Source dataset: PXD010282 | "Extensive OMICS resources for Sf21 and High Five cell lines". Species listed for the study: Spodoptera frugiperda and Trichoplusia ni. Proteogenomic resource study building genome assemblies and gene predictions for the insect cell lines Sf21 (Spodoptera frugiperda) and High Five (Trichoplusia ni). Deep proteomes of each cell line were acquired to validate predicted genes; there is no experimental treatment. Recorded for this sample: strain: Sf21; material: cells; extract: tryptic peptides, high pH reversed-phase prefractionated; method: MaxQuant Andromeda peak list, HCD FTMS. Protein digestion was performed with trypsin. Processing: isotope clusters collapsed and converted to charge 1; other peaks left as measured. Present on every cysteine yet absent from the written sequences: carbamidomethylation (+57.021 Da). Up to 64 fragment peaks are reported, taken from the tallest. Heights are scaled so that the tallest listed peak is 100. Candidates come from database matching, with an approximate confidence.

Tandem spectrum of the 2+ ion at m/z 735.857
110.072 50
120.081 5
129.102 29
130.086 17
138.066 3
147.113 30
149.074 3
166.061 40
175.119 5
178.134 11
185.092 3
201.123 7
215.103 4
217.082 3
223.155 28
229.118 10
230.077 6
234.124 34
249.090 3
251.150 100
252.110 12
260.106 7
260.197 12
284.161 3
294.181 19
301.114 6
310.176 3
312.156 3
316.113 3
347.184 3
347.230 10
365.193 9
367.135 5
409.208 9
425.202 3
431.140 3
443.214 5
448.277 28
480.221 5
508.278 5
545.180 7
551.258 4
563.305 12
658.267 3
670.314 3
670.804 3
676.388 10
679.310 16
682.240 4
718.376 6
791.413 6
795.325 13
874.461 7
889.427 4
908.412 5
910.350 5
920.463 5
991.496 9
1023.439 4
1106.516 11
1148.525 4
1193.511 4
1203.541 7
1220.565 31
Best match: LHNDAEDIDTSIK 0.99
Mods: none; Molecular formula: C61H99N17O25; Calculated mass: 1469.6998 Da; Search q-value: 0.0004; Neutral mass: 1469.699 Da; Order not fixed by the main ion series: none
Identified fragments:
y(1): 147.113
y(2): 260.197
y(3): 347.230
y(4): 448.277
y(5): 563.305
y(6): 676.388
y(7): 791.413
y(8): 920.463
y(9): 991.496
y(10): 1106.516
y(11): 1220.565
y(12)++: 679.310
b(2): 251.150
b(3): 365.193
b(4): 480.221
b(5): 551.258
b(7): 795.325
b(8): 908.412
b(9): 1023.439
y(1)-H2O: 129.102
y(1)-NH3: 130.086
y(11)-NH3: 1203.541
y(12)-H2O++: 670.314
y(12)-NH3++: 670.804
b(3)-H2O: 347.184
b(11)-H2O: 1193.511
a(2): 223.155
SI internal: 201.123
DT internal: 217.082
DI internal: 229.118
ND internal: 230.077
HN internal: 252.110
NDA internal: 301.114
DAE internal: 316.113
HND internal: 367.135
DAED internal: 431.140
imm. H: 110.072